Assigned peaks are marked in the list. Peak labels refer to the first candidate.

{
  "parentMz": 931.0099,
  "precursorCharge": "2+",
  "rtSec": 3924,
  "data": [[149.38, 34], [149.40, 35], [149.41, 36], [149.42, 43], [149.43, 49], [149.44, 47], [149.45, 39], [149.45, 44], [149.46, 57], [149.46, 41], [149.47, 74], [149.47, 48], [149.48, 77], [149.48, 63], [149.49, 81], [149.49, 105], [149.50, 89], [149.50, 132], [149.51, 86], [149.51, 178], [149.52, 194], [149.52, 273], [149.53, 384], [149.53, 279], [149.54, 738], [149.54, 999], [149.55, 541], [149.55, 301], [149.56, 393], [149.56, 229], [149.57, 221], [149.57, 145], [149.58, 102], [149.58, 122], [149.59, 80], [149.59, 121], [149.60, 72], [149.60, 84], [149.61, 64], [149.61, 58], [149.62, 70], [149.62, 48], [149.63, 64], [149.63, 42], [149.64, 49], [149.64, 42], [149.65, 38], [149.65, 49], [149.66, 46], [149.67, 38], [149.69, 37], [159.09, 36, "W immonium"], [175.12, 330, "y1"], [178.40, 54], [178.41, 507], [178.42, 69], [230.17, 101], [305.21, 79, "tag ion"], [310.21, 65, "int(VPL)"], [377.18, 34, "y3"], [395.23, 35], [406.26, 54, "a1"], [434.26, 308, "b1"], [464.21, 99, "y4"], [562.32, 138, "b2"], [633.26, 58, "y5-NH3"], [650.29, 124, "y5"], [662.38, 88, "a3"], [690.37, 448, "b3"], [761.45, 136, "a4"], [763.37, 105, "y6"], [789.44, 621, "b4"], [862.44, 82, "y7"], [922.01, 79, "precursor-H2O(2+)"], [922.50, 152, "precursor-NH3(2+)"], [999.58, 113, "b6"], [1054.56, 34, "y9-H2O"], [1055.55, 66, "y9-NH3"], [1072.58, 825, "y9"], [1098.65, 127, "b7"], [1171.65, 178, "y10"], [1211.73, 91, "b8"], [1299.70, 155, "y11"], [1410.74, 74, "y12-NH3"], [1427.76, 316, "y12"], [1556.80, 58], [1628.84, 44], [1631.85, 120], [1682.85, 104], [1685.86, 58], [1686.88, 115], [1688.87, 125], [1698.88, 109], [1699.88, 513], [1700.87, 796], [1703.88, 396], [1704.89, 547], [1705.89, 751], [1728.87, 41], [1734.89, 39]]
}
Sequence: [+304.2071]-EQQVPLVLWSSDR - 99%
Theoretical neutral mass: 1860.0066 Da; Intensity explained: 30%; Backbone bonds with an ion: 10 of 12; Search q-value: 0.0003; Protein: V-type proton ATPase subunit S1 (ATP6AP1, Q15904); Organism: Homo sapiens; Order taken from the database: P5-L6, S11-D12

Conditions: Taxonomy: Homo sapiens. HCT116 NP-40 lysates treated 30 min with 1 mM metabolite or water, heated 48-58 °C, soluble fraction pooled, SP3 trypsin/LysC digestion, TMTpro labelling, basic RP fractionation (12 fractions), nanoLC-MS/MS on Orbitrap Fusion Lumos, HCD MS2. Experimental condition: strain: HCT116; material: cell lysate; extract: soluble fraction after 48-58 °C heat gradient; multiplexed treatments: water control, O-acetyl-ADP-ribose, ADP-ribose, nicotinamide, NAD, AMP (1 mM each). The digest was prepared with trypsin. How were the spectra acquired? On Orbitrap Fusion Lumos, using HCD.